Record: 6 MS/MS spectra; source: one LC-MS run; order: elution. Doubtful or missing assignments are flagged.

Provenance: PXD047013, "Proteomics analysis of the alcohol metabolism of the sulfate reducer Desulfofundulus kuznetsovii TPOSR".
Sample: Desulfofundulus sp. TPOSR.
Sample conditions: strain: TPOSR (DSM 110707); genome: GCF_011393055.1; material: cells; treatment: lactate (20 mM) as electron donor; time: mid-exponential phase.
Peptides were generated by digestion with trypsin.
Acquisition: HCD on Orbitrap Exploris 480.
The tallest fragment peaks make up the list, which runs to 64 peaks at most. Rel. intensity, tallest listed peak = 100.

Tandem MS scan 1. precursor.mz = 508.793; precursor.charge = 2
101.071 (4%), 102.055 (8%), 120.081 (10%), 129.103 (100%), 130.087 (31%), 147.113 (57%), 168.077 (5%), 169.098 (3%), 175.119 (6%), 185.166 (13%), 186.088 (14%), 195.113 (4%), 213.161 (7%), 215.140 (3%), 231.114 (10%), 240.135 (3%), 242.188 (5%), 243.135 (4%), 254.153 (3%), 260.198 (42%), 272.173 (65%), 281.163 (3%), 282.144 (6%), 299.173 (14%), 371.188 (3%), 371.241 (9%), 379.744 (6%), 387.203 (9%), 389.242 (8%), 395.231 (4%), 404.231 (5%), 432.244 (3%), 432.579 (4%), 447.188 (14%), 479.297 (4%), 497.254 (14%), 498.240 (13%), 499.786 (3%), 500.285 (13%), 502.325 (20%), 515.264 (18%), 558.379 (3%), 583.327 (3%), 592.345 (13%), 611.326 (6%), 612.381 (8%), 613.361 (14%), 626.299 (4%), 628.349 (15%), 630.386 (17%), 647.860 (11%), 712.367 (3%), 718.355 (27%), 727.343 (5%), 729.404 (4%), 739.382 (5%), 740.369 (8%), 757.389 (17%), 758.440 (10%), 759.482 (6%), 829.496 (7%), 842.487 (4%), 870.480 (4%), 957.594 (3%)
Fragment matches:
147.113  y1 +K
260.198  y2 +I
389.242  y3 +E
502.325  y4 +L
630.386  y5 +Q
379.744  y6(2+) +K
387.203  b3 +(pyro)-EFK
515.264  b4 +Q
628.349  b5 +L
757.389  b6 +E
870.480  b7 +I
129.103  y1-H2O
130.087  y1-NH3
242.188  y2-H2O
612.381  y5-H2O
613.361  y5-NH3
497.254  b4-H2O
498.240  b4-NH3
611.326  b5-NH3
739.382  b6-H2O
740.369  b6-NH3
231.114  a2
842.487  a7
499.786  prec-H2O(2+)
500.285  prec-NH3(2+)
215.140  int. LE-CO
243.135  int. LE
404.231  int. FKQ
101.071  imm(Q)
102.055  imm(E)
120.081  imm(F)
Peptide call: (pyro)-EFKQLEIK
ID confidence: 0.75

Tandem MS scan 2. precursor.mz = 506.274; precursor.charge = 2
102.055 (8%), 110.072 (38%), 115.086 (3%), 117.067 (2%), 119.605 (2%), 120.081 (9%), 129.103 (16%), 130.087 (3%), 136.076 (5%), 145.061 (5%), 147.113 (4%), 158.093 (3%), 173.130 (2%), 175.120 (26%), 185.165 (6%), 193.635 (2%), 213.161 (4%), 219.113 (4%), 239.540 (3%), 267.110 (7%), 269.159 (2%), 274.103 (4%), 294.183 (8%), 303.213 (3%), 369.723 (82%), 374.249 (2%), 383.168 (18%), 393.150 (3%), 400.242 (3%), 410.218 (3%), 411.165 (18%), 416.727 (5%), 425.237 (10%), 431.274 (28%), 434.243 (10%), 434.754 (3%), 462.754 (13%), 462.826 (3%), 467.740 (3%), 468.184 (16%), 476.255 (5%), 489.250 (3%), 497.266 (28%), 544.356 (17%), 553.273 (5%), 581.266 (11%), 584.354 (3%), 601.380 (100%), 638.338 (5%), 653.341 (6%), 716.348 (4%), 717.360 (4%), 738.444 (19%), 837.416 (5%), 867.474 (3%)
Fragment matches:
175.120  y1 +R
303.213  y2 +K
374.249  y3 +A
431.274  y4 +G
544.356  y5 +I
601.380  y6 +G
738.444  y7 +H
369.723  y7(2+)
867.474  y8 +E
434.243  y8(2+)
462.754  y9(2+) +G
145.061  b2 +SG
274.103  b3 +E
411.165  b4 +H
468.184  b5 +G
581.266  b6 +I
837.416  b9 +GAK
158.093  y1-NH3
584.354  y6-NH3
425.237  y8-H2O(2+)
393.150  b4-H2O
117.067  a2
383.168  a4
553.273  a6
497.266  prec-H2O(2+)
267.110  int. EH
102.055  imm(E)
110.072  imm(H)
Peptide call: SGEHGIGAKR
ID confidence: 0.99
Elemental formula: C41H70N16O14
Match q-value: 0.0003
Termini: one end was not made by the enzyme

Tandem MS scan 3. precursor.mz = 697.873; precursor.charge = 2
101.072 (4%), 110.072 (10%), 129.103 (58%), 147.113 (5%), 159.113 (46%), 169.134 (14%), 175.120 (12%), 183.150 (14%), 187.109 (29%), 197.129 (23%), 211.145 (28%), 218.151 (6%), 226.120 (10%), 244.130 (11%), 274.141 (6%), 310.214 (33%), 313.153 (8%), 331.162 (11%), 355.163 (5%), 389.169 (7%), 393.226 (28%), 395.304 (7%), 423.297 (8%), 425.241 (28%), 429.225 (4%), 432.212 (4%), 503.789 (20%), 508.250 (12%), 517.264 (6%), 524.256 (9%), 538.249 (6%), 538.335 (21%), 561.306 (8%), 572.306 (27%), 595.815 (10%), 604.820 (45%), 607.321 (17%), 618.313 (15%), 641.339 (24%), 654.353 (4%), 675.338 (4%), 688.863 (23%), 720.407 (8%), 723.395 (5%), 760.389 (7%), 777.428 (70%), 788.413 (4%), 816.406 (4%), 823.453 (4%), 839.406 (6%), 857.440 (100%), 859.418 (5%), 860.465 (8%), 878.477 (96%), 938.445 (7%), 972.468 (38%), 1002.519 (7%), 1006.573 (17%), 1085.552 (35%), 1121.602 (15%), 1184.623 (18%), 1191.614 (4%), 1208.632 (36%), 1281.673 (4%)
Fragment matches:
175.120  y1 +R
393.226  y3 +FA
508.250  y4 +D
607.321  y5 +V
720.407  y6 +L
777.428  y7 +G
878.477  y8 +T
1006.573  y9 +K
503.789  y9(2+)
1121.602  y10 +D
561.306  y10(2+)
1208.632  y11 +S
604.820  y11(2+)
654.353  y12(2+) +V
187.109  b2 +SV
274.141  b3 +S
389.169  b4 +D
517.264  b5 +K
618.313  b6 +T
675.338  b7 +G
788.413  b8 +L
1002.519  b10 +VD
860.465  y8-H2O
1191.614  y11-NH3
595.815  y11-H2O(2+)
159.113  a2
688.863  prec-H2O(2+)
244.130  int. DK
313.153  int. SDK-H2O
331.162  int. SDK
432.212  int. SDKT
Peptide call: SVSDKTGLVDFAR
ID confidence: 0.99
Elemental formula: C60H99N17O21
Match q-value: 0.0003
Termini: one end was not made by the enzyme

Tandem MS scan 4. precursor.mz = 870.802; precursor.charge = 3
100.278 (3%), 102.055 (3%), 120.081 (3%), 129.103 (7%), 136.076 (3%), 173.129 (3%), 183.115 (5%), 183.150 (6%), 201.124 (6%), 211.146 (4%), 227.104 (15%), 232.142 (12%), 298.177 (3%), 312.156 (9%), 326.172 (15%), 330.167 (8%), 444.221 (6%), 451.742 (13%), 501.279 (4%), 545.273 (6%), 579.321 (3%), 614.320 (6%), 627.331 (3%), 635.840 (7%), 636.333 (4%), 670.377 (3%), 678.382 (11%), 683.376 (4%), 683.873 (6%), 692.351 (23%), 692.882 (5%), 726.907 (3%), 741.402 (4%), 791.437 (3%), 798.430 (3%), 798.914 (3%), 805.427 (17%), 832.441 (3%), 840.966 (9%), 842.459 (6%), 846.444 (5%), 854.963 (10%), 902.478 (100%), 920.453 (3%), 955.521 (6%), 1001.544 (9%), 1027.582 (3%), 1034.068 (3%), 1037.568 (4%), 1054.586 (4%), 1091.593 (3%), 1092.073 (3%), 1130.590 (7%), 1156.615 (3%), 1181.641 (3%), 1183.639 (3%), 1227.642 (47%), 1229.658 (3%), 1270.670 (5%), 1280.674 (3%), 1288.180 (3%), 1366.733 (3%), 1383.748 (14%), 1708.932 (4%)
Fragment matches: no assignments
Peptide call: unknown

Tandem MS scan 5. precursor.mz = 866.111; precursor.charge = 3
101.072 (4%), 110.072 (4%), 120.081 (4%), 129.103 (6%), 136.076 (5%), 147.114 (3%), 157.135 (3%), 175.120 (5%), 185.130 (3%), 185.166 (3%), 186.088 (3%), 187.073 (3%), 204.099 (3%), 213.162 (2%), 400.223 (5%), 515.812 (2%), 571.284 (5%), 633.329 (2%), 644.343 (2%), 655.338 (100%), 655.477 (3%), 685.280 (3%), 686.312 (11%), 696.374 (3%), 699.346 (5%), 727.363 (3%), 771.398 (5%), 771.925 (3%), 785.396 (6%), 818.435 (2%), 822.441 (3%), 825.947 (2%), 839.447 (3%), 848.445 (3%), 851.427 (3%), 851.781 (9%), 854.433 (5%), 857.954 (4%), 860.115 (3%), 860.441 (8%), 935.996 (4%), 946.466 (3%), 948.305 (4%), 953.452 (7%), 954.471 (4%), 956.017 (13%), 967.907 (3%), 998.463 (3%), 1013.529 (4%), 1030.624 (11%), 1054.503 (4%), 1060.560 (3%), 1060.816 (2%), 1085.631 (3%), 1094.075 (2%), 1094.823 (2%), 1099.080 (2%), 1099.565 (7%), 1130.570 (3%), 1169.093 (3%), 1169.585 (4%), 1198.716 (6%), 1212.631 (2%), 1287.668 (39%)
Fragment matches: no assignments
Peptide call: none found

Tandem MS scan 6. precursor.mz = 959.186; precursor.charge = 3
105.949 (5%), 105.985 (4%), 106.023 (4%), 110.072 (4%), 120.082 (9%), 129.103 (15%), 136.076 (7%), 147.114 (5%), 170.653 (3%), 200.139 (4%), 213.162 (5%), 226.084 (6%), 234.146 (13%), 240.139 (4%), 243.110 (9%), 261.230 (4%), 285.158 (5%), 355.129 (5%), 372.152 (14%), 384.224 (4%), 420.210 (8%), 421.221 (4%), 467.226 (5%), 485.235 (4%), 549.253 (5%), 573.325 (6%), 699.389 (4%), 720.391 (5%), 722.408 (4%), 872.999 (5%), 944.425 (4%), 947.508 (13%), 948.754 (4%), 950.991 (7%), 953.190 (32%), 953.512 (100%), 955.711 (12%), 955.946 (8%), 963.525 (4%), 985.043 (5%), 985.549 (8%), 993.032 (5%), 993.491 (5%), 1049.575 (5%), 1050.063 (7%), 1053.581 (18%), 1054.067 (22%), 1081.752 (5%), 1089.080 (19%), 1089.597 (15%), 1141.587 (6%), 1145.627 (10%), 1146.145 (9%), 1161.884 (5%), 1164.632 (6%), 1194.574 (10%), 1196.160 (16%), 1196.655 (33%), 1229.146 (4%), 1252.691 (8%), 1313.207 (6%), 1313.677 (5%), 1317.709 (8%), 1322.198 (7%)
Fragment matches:
147.114  y1 +K
234.146  y2 +S
420.210  y4 +GE
549.253  y5 +E
722.408  y13(2+)
985.043  y18(2+)
1053.581  y19(2+) +H
1089.080  y20(2+) +A
1145.627  y21(2+) +L
1196.160  y22(2+) +T
1252.691  y23(2+) +I
243.110  b2 +QN
372.152  b3 +E
485.235  b4 +I
129.103  y1-H2O
226.084  b2-NH3
355.129  b3-NH3
467.226  b4-H2O
1049.575  b19-NH3(2+)
1313.207  b24-NH3(2+)
953.190  prec-H2O(3+)
953.512  prec-NH3(3+)
213.162  int. LV
110.072  imm(H)
985.549  y18(2+) M+1
1196.655  y22(2+) M+1
Peptide call: QNEITLAHNQALVGRVE(me)QVLVEGESK
ID confidence: 0.20
Lower-ranked matches: QNEITLAHNQALVGR(me)VEQVLVEGESK (confidence 0.15)
These differ only in where the modification sits.